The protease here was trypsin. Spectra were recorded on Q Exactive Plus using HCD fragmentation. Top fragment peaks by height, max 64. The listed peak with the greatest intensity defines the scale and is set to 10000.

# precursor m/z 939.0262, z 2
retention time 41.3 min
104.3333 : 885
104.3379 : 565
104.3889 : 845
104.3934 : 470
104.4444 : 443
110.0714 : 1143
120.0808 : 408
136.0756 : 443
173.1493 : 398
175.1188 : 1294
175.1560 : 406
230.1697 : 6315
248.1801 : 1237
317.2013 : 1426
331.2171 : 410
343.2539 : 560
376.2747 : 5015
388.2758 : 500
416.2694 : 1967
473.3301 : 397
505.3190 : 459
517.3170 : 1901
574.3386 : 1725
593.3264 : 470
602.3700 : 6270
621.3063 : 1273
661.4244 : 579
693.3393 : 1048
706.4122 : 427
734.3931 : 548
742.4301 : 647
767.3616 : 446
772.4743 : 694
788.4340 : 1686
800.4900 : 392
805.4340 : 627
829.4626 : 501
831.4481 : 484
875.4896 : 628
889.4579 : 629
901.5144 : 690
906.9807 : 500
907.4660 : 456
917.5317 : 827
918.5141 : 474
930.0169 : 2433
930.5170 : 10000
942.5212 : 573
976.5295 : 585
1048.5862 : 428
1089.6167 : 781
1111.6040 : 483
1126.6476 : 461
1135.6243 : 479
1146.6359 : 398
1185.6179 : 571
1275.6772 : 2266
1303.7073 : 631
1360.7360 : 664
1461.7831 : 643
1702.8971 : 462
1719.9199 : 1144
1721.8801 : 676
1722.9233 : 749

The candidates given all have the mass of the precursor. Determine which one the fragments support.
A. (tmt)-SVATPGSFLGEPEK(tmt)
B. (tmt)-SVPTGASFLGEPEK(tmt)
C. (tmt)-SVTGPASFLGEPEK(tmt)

(tmt)-SVTGPASFLGEPEK(tmt), labeled C. Count of matched b and y ions: 16 for A, 16 for B and 20 for C.

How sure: very strong
Peak labels:
- 120.0808: imm F
- 230.1697: whole tag
- 317.2013: b1
- 376.2747: y1
- 388.2758: a2
- 416.2694: b2
- 505.3190: y2
- 517.3170: b3
- 574.3386: b4
- 602.3700: y3
- 742.4301: b6
- 788.4340: y5
- 829.4626: b7
- 901.5144: y6
- 930.0169: p-H2O^2
- 930.5170: p-NH3^2
- 976.5295: b8
- 1048.5862: y7
- 1089.6167: b9
- 1135.6243: y8
- 1146.6359: b10
- 1275.6772: b11
- 1303.7073: y10
- 1360.7360: y11
- 1461.7831: y12